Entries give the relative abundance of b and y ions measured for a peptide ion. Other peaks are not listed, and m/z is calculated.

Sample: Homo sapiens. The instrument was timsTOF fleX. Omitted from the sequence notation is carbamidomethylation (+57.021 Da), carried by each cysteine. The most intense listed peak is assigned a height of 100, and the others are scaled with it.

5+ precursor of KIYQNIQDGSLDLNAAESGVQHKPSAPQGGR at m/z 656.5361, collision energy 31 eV
533.308 (67) b4
647.351 (64) b5
703.368 (100) y14++
760.435 (69) b6
767.890 (97) y15++
769.395 (56) y8
803.408 (36) y16++
838.927 (41) y17++
1010.004 (41) y20++
1034.549 (38) y10
1162.608 (22) y11

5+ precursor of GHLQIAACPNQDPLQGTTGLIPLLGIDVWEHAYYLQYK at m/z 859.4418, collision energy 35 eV
549.314 (50) b5
595.790 (96) b11++
691.389 (68) b7
714.382 (71) y5
822.402 (62) b15++
851.419 (60) b8
892.936 (76) y14++
980.471 (78) b19++
1037.013 (100) b20++
1054.546 (75) y17++

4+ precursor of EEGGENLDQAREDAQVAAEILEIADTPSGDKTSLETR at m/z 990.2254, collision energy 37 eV
373.135 (57) b4
502.178 (78) b5
646.328 (68) y12++
739.360 (100) y14++
795.902 (45) y15++
844.332 (68) b8
860.423 (90) y16++
871.385 (83) b16++
906.903 (79) b17++
916.965 (44) y17++
973.508 (81) y18++
1006.943 (26) b19++
1073.547 (73) y20++
1109.066 (65) y21++
1158.600 (49) y22++
1222.629 (52) y23++
1258.148 (78) y24++

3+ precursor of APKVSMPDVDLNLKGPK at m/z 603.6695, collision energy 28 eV
429.282 (29) y4
442.764 (36) y8++
492.298 (53) y9++
598.338 (100) y11++
656.409 (64) y6
663.858 (43) y12++
707.374 (46) y13++
769.493 (42) y7
820.956 (29) y15++
869.482 (18) y16++
884.520 (5) y8
983.588 (35) y9
1098.615 (30) y10
1195.668 (24) y11
1413.741 (49) y13

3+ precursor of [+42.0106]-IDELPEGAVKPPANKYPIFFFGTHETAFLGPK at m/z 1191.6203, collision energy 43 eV
801.430 (5) b15++
1100.573 (5) y10
1191.618 (50) y21++
1191.626 (100) b11
1601.853 (6) b15

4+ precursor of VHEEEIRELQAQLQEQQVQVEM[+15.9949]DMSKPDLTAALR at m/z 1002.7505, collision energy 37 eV
644.409 (93) y6
667.839 (49) b11++
731.868 (35) b12++
852.439 (72) b14++
856.489 (58) y8
910.948 (90) y16++
1088.541 (72) y19++
1135.574 (32) b9
1153.062 (97) y20++
1217.091 (51) y21++
1273.633 (100) y22++

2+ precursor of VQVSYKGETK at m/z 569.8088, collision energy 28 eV
327.203 (51) b3
414.235 (56) b4
434.225 (44) y4
562.320 (45) y5
705.393 (67) b6
725.383 (68) y6
812.415 (45) y7
891.457 (8) b8
911.483 (100) y8
992.505 (50) b9
1039.542 (47) y9

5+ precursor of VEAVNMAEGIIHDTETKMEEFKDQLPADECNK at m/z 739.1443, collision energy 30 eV
300.155 (63) b3
417.177 (89) y7++
421.186 (47) y3
550.229 (73) y4
690.335 (85) b13++
715.344 (45) b7
736.293 (44) y6
805.380 (74) b15++
833.346 (100) y7
901.408 (20) b9
1074.488 (21) y9
1188.048 (51) b21++
1283.065 (52) y21++

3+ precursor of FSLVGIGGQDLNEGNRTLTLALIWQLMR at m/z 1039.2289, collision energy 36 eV
547.302 (51) y4
617.366 (8) b6
679.405 (47) y11++
733.381 (8) y5
829.418 (33) b16++
846.465 (100) y6
893.511 (36) y15++
1043.550 (73) b20++
1087.578 (63) b11
1221.650 (58) y21++

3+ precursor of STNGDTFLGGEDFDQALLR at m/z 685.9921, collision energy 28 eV
288.203 (18) y2
401.287 (71) y3
431.743 (70) y7++
472.324 (52) y4
475.178 (47) b5
553.777 (62) y9++
576.226 (23) b6
582.288 (52) y10++
600.383 (54) y5
610.799 (47) y11++
667.341 (65) y12++
715.410 (100) y6
723.294 (38) b7
740.875 (55) y13++
836.378 (55) b8
862.478 (40) y7
893.400 (46) b9
934.445 (35) y17++
977.505 (44) y8
1079.464 (29) b11
1106.548 (42) y9
1163.569 (8) y10
1194.491 (45) b12
1220.591 (17) y11
1333.675 (8) y12
1456.586 (40) b14

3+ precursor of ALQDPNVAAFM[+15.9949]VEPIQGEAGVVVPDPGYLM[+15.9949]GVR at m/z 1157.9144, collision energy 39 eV
313.187 (54) b3
428.214 (63) b4
525.267 (43) b5
560.776 (60) y10++
591.328 (24) y5
610.311 (48) y11++
639.310 (32) b6
659.845 (52) y12++
738.378 (48) b7
773.408 (46) y15++
809.415 (45) b8
811.413 (38) y7
866.440 (50) y17++
908.466 (52) y8
1027.521 (7) b10
1035.538 (43) y20++
1100.059 (61) y21++
1120.546 (100) y10
1149.594 (7) y22++
1174.556 (24) b11
1219.614 (14) y11
1273.625 (41) b12
1296.646 (77) y24++
1318.682 (30) y12
1402.667 (35) b13
1522.765 (35) y29++
1612.804 (14) b15